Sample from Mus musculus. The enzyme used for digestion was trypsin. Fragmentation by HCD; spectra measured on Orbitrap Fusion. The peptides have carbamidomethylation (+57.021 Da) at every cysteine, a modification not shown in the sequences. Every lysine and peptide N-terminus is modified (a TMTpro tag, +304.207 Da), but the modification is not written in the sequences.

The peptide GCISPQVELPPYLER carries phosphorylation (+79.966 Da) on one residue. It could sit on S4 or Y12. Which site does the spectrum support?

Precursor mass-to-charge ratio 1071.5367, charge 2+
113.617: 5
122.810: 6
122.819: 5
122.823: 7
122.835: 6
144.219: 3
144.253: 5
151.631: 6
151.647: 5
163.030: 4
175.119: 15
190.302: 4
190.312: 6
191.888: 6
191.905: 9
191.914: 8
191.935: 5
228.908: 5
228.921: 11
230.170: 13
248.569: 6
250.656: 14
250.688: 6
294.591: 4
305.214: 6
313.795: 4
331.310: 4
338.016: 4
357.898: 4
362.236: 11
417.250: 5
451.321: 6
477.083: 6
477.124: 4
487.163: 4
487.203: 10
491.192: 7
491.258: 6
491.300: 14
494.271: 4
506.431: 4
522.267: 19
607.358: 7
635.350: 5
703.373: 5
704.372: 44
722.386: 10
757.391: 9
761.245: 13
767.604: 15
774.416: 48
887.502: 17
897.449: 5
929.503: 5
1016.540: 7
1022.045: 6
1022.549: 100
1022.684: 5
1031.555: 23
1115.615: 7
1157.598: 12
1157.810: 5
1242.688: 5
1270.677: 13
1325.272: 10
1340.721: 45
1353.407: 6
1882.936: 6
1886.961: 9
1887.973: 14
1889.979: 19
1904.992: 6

site: S4 | peptide: GCIS[Phospho]PQVELPPYLER. y6 at 774.416, y7 at 887.502 and y11 at 1340.721 can be explained by S4 but not by Y12.

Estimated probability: 0.99
Ions assigned: {"y1": 175.119, "whole tag": 305.214, "b1": 362.236, "y3": 417.250, "a2": 494.271, "b2": 522.267, "a3": 607.358, "b3": 635.350, "b4-98": 704.372, "y6-17": 757.391, "y6": 774.416, "y7": 887.502, "y8": 1016.540, "p-98^2": 1022.549, "y9": 1115.615, "b8-98": 1157.598, "b9-98": 1270.677, "y11": 1340.721}